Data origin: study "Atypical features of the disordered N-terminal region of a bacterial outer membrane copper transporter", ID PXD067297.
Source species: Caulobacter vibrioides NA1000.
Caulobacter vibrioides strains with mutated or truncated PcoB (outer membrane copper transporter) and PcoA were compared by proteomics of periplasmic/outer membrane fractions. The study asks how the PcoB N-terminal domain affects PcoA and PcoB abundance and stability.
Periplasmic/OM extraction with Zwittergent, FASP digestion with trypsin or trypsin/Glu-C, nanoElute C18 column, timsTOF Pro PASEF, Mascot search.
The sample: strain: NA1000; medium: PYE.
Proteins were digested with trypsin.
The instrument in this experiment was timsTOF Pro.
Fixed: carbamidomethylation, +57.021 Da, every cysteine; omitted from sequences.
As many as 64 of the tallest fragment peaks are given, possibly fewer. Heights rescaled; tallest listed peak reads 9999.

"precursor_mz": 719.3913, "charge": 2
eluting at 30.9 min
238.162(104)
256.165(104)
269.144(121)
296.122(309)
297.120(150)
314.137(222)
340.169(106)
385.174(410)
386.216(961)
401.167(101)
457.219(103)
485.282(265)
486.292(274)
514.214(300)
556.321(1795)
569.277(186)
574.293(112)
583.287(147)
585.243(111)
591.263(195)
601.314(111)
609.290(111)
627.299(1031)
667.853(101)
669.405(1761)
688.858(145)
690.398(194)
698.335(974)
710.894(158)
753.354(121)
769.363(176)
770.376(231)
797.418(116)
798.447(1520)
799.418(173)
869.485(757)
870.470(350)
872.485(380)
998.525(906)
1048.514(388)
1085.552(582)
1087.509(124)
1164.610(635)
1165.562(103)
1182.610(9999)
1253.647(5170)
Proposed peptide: AIAPSEAELAVNPR
Confidence: firm
Alternative assignments: -
Mods: none
Formula: C62H104N18O21
Monoisotopic mass: 1436.7623 Da
Precursor mass error: +4.0 ppm
Cleavages seen: 10 of 13
Neutral mass: 1436.768 Da
Residues the ladder does not order: A1-I2, N12-R14
Matched peaks:
b3	256.165
internal-PSE-H2O	296.122
internal-PSE	314.137
internal-APSE	385.174
y3	386.216
y4	485.282
internal-PSEAE	514.214
y5	556.321
internal-PSEAEL	627.299
y6	669.405
b8	769.363
y7	798.447
y8	869.485
y9	998.525
y10	1085.552
y11-H2O	1164.610
y11	1182.610
y12	1253.647